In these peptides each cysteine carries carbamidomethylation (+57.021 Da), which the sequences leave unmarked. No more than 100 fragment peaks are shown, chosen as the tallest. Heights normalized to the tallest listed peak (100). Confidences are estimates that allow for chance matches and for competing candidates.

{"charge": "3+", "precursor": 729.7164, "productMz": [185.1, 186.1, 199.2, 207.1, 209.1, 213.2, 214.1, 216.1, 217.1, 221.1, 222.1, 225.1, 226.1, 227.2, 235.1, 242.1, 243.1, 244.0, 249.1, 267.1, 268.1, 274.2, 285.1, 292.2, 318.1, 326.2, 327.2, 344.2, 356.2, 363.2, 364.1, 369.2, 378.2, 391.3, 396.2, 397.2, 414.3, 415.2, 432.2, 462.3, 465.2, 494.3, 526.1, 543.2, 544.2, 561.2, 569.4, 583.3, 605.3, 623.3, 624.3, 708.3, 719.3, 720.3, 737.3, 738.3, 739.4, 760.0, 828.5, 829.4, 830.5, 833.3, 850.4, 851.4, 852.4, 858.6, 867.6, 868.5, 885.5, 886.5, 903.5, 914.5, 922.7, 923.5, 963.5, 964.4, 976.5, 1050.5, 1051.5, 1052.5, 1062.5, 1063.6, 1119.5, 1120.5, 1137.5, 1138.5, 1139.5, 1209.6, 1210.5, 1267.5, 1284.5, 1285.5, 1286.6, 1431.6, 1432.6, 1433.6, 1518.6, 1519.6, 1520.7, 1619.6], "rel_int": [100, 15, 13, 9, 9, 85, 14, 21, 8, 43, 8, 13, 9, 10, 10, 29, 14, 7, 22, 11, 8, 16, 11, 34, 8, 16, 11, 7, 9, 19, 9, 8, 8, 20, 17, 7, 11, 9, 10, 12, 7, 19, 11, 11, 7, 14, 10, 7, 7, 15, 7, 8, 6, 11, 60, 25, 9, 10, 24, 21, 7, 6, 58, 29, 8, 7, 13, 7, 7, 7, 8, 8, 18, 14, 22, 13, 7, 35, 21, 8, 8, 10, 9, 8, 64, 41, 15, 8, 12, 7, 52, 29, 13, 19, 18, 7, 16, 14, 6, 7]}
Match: VLLQNTSFFSSLLNEMAHK(+8.01) (confidence 99%)
PTMs: a heavy SILAC label on K19 | Formula: C92[13C]6H155N23[15N]2O29S | Monoisotopic mass: 2186.1285 Da | Bond coverage: 14 of 18 | Source protein: Importin-11 (IPO11, Q9UI26) | Protein positions: 798-816 | Stretches of unproven order: V1-L2, F9-S11, H18-K19
Peak annotations: 185.1 (a2) | 213.2 (b2) | 274.2 (y2-H2O) | 292.2 (y2) | 326.2 (b3) | 363.2 (y3) | 369.2 (y6++) | 494.3 (y4) | 526.1 (y9++ or b9++) | 569.4 (y10++ or b10++) | 605.3 (y5-H2O) | 623.3 (y5) | 624.3 (y5 isotope) | 719.3 (y6-H2O) | 720.3 (y6-NH3) | 737.3 (y6) | 760.0 (y13++) | 833.3 (y7-NH3) | 850.4 (y7) | 851.4 (y7 isotope) | 858.6 (y15-H2O++) | 867.6 (y15++) | 885.5 (b8-H2O) | 886.5 (b8-NH3) | 903.5 (b8) | 963.5 (y8) | 964.4 (y8 isotope) | 1050.5 (y9 or b9) | 1137.5 (y10 or b10) | 1267.5 (y11-NH3) | 1284.5 (y11) | 1285.5 (y11 isotope) | 1431.6 (y12) | 1432.6 (y12 isotope) | 1518.6 (y13) | 1519.6 (y13 isotope) | 1619.6 (y14)

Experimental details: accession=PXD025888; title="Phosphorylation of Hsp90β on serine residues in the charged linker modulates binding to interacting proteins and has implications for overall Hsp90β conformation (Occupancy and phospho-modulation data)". The sample analysed here came from Homo sapiens. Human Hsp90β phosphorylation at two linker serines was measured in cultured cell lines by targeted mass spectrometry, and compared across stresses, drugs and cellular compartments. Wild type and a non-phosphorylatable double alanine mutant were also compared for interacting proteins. Data acquired on Orbitrap Fusion. Fragment tolerance: 0.5 m/z.